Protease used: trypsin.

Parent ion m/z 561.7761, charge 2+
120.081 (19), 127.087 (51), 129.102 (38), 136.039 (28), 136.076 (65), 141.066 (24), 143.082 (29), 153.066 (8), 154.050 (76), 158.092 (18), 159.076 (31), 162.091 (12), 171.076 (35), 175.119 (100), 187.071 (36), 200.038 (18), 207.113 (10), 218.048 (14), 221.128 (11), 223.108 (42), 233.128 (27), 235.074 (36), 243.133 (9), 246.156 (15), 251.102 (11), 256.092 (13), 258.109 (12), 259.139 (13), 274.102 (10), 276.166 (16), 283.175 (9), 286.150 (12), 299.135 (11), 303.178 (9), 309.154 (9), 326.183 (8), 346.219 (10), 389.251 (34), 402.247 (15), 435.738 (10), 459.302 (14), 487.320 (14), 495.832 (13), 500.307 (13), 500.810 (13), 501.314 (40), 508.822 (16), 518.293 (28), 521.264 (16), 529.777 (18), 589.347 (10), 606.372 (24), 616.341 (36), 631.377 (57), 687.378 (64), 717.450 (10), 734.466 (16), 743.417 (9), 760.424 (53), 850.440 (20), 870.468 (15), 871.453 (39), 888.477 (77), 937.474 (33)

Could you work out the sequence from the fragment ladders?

For the precursor at m/z 561.7761 in charge state 2+, the neutral mass is 1121.538 Da.

y series (read from the C-terminus; start 19.018, water plus a proton):
y1 175.119: +156.101 = R
y2 276.166: +101.047 = T
y3 389.251: +113.085 = L/I
y4 518.293: +129.042 = E
y5 631.377: +113.084 = L/I
y6 760.424: +129.047 = E
y7 888.477: +128.053 = Q
How far from the last y ion to MH+? 234.07 = a gap that fits C + M, or M(+15.99) + S (order open)

Sequence with mass gaps: {234.07}QELELTR. Any L could be I.

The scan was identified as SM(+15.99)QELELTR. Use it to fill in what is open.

The gap of 234.07 is SM(+15.99), calculated 234.067.
The peptide's calculated mass is 1121.539 Da.

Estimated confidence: secure
Fragment matches:
158.092,y1-17
171.076,b2-64
175.119,y1
235.074,b2
259.139,y2-17
276.166,y2
299.135,b3-64
389.251,y3
435.738,y7-18^2
518.293,y4
529.777,precursor-64^2
631.377,y5
760.424,y6
870.468,y7-18
871.453,y7-17
888.477,y7
Further peaks fit a co-eluting peptide: GESYADVVQR/2 at m/z 562.27, with b2 187.071, b3 274.102, y2 303.178, y3 402.247, y4 501.314, y5 616.341, y6 687.378, y7 850.440, y8 937.474